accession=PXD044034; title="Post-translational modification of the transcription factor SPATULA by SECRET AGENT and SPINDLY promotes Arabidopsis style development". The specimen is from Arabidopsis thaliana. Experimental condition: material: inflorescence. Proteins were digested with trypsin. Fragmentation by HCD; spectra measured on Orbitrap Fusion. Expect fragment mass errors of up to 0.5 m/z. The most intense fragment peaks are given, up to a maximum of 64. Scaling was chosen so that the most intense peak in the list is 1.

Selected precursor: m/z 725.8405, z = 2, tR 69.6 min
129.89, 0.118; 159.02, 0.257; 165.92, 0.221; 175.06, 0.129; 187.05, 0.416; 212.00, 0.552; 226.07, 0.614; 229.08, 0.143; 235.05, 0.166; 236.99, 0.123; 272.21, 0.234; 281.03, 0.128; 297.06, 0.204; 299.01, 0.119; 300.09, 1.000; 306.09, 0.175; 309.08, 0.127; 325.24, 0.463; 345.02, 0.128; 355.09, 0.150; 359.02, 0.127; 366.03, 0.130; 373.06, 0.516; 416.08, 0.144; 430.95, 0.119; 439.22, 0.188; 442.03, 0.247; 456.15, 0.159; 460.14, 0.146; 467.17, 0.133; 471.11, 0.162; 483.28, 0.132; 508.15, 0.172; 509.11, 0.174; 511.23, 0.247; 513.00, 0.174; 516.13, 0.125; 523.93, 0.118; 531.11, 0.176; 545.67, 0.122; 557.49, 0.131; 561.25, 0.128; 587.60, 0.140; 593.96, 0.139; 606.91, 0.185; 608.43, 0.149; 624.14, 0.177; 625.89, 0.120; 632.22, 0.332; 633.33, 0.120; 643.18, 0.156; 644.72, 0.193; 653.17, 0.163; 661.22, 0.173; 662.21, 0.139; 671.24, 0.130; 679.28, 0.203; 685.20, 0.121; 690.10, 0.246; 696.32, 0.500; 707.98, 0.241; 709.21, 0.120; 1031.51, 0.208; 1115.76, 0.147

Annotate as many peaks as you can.
y1 165.92; y2 236.99; y4 471.11; y6 696.32; b2 187.05; b3 300.09; y3-H2O 306.09; y6-NH3 679.28; a2 159.02; a3 272.21

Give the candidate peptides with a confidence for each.
GEIMPNIPQM[+15.9949]SAF [99%]

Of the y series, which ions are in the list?
y1, y2, y4 and y6.

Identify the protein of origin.
Maltose/maltodextrin-binding periplasmic protein (malE, P0AEX9, Escherichia coli), residues 353 to 365.

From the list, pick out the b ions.
b2 and b3.